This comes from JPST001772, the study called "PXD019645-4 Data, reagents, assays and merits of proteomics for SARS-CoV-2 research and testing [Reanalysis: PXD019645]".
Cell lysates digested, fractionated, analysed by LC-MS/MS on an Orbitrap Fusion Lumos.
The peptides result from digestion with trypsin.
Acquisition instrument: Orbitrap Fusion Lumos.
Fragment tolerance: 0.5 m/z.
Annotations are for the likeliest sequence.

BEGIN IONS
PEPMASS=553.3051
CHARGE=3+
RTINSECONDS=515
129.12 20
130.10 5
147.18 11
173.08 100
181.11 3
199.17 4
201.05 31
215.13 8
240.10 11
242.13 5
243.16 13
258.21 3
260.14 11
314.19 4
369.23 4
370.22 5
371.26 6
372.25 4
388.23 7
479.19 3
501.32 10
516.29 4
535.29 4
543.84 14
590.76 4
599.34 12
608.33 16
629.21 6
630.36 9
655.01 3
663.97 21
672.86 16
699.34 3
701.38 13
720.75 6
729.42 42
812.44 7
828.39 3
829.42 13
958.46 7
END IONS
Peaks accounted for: 129.12 = y1-H2O | 147.18 = y1 | 173.08 = a2 | 201.05 = b2 | 242.13 = y2-H2O | 243.16 = y2-NH3 | 260.14 = y2 | 314.19 = b3 | 370.22 = y3-H2O | 371.26 = y3-NH3 | 388.23 = y3 | 479.19 = b8(2+) | 501.32 = y4 | 543.84 = y9(2+) | 599.34 = y10-H2O(2+) | 608.33 = y10(2+) | 630.36 = y5 | 663.97 = y11-H2O(2+) | 672.86 = y11(2+) | 701.38 = y6 | 729.42 = y12(2+) | 829.42 = y7 or b7 | 958.46 = y8
Peptide candidates:
  SLLEEKEQAEIQIK (0.99)
Mods: none
Formula: C72H124N18O26
Calculated mass: 1656.8934 Da
Precursor mass error: +0.0 ppm
Matched intensity: 82%
Cleavages seen: 11 of 13
Measured neutral mass: 1656.893 Da